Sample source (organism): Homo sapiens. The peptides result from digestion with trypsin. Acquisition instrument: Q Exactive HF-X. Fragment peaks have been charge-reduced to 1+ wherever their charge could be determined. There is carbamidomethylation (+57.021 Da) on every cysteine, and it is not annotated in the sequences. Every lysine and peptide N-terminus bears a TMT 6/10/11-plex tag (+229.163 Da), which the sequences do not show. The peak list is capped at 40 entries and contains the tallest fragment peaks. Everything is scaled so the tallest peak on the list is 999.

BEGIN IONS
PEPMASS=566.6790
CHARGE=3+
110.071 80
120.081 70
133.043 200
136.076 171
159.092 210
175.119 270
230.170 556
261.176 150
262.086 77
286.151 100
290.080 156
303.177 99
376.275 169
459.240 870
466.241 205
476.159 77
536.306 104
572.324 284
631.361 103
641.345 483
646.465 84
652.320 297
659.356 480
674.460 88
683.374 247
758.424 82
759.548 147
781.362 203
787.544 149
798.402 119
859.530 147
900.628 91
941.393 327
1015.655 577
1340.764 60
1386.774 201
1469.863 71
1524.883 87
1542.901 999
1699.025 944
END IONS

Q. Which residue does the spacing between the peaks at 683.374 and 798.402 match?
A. Taking the difference yields 115.028, in agreement with aspartate (D), residue mass 115.027.

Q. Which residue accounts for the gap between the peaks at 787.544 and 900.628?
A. Subtraction gives 113.084, which matches the residue mass of leucine or isoleucine (L/I) (113.084).

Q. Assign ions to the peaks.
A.
m/z 376.275: y1+ +K
m/z 536.306: y2+ +C
m/z 683.374: y3+ +F
m/z 798.402: y4+ +D
m/z 674.460: b2+ +SK
m/z 787.544: b3+ +L
m/z 900.628: b4+ +L
m/z 1015.655: b5+ +D
m/z 646.465: a2+
m/z 759.548: a3+
m/z 120.081: immonium F
m/z 133.043: immonium C(cam)
m/z 230.170: tag ion

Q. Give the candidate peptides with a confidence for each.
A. SKLLDFCK
Certainty: confident
Lower-ranked matches: none

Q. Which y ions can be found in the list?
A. y1, y2, y3 and y4.

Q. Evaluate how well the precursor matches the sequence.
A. The theoretical m/z is 566.6791, which gives an error of -0.2 ppm.

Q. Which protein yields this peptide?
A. Aldo-keto reductase family 1 member C3 (AKR1C3, P42330), residues 200 to 207 (not unique: other genes encoding it, 1).

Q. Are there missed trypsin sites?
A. No cut occurred after K2, so the count is 1.